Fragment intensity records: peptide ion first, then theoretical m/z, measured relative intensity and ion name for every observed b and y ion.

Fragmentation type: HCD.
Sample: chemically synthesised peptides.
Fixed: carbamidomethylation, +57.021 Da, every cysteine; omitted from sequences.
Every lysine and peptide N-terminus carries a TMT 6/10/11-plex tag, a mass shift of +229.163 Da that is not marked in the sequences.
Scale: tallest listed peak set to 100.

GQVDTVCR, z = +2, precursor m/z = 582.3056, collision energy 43
175.12 100 y1
287.19 22 b1
335.15 15 y2
415.25 45 b2
434.22 7 y3
514.32 23 b3
535.27 100 y4
629.35 97 b4
650.29 11 y5
730.39 54 b5
749.36 9 y6
829.46 15 b6

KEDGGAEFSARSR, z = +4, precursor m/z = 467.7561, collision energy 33
175.12 8 y1
245.15 2 y4^2+
262.15 5 y2
288.66 4 y5^2+
294.22 6 b1^2+
358.74 9 b2^2+
362.20 76 y6^2+
416.25 46 b3^2+
426.72 1 y7^2+
444.76 3 b4^2+
462.24 1 y8^2+
473.27 22 b5^2+
489.29 1 y4
490.75 2 y9^2+
508.79 42 b6^2+
519.26 53 y10^2+
536.29 7 b11^3+
565.30 17 b12^3+
573.31 100 b7^2+
576.32 3 y5
576.77 9 y11^2+
641.29 5 y12^2+
646.85 8 b8^2+
690.36 2 b9^2+
723.39 2 y6

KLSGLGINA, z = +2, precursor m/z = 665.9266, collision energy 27
204.10 17 y2
317.18 2 y3
374.20 2 y4
422.79 4 b4^2+
479.33 19 b5^2+
507.84 37 b6^2+
544.31 2 y6
564.38 100 b7^2+
587.43 5 b1
621.40 88 b8^2+
700.51 4 b2
744.43 2 y8
787.54 3 b3
844.57 2 b4
957.65 5 b5
1014.67 5 b6
1127.76 7 b7

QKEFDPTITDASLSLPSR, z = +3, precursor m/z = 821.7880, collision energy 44
120.08 3 immonium F
175.12 27 y1
262.15 3 y2
280.16 1 y5^2+
358.23 25 b1
359.20 27 y3
422.77 24 b3^2+
472.29 9 y4
496.30 10 b4^2+
553.82 100 b5^2+
559.32 12 y5
602.34 7 b6^2+
652.87 12 b7^2+
672.40 8 y6
709.41 3 b8^2+
715.49 4 b2
759.44 10 y7
759.93 1 b9^2+
817.45 6 b10^2+
830.47 49 y8
844.53 8 b3
852.96 1 b11^2+
945.50 10 y9
991.60 2 b4
1046.55 13 y10
1106.62 14 b5
1159.63 5 y11
1260.68 4 y12
1357.73 20 y13

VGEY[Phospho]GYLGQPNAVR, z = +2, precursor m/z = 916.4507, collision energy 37
175.12 95 y1
274.19 14 y2
329.24 100 b1
345.22 20 y3
386.26 30 b2
459.27 5 y4
515.30 39 b3
556.32 62 y5
684.38 7 y6
741.40 23 y7
758.33 7 b4
815.35 12 b5
854.48 13 y8
978.42 20 b6
1017.55 4 y9
1074.57 10 y10
1091.50 10 b7
1148.52 9 b8
1276.58 17 b9
1317.60 4 y11
1487.68 4 b11
1503.66 13 y13
1558.71 2 b12
1657.78 6 b13

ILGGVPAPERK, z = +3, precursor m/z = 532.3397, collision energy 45
266.69 15 y2^2+
343.25 58 b1
376.28 73 y1
379.74 10 y4^2+
415.26 1 y5^2+
456.34 22 b2
463.78 27 y6^2+
513.36 23 b3
541.83 2 y8^2+
570.38 100 b4
610.37 3 b10^2+
626.88 27 y10^2+
661.42 2 y3
669.45 70 b5
758.47 12 y4
829.51 6 y5
837.54 9 b7
926.56 50 y6
1025.63 2 y7
1063.63 3 b9
1082.65 12 y8
1139.67 16 y9
1252.76 10 y10

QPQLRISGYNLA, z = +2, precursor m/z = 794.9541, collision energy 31
203.14 9 y2
317.18 3 y3
358.23 13 b1
483.31 4 b6^2+
526.82 6 b7^2+
555.34 5 b8^2+
583.34 2 b3
636.87 14 b9^2+
693.89 100 b10^2+
696.42 10 b4
750.43 55 b11^2+
852.53 3 b5
893.48 3 y8
965.61 2 b6
1052.64 1 b7
1109.66 2 b8
1231.68 3 y11
1272.73 3 b9